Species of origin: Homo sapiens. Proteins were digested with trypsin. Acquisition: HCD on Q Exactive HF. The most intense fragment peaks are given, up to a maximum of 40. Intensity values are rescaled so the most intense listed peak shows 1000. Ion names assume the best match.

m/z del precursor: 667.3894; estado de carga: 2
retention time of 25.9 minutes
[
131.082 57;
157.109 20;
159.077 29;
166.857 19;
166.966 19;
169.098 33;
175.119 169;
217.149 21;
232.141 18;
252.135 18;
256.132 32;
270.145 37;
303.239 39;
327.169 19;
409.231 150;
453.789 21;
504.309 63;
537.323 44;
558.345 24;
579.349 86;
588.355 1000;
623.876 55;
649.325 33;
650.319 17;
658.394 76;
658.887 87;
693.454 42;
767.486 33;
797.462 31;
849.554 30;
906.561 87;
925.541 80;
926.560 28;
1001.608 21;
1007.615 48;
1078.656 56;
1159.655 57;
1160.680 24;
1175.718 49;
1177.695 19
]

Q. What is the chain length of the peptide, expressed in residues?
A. Number of residues: 13.

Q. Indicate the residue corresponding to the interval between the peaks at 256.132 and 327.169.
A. Subtraction gives 71.037, which matches the residue mass of alanine (A) (71.037).

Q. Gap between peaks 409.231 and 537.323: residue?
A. Here the gap is 128.092, a match for lysine (K) with its residue mass of 128.095.

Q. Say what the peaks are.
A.
- y1, 175.119
- y3, 409.231
- y4, 537.323
- y5, 693.454
- y7, 849.554
- y8, 906.561
- y8^2, 453.789
- y9, 1007.615
- y9^2, 504.309
- y10, 1078.656
- y11, 1175.718
- y11^2, 588.355
- y12^2, 623.876
- b2, 159.077
- b3, 256.132
- b4, 327.169
- b9, 797.462
- b10, 925.541
- b12, 1159.655
- y1-H2O, 157.109
- y11-H2O^2, 579.349
- a2, 131.082
- prec-H2O^2, 658.394
- prec-NH3^2, 658.887
- internal AP, 169.098
- internal PAT-H2O, 252.135
- internal PAT, 270.145

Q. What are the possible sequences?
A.
1. SAPATGGVK[Dimethyl]KPHR (confidence 90%)

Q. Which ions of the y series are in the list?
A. y1, y3, y4, y5, y7, y8, y9, y10, y11 and y12.

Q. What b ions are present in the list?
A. b2, b3, b4, b9, b10 and b12.

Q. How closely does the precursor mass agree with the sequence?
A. With a calculated m/z of 667.3886, the error comes to +1.2 ppm.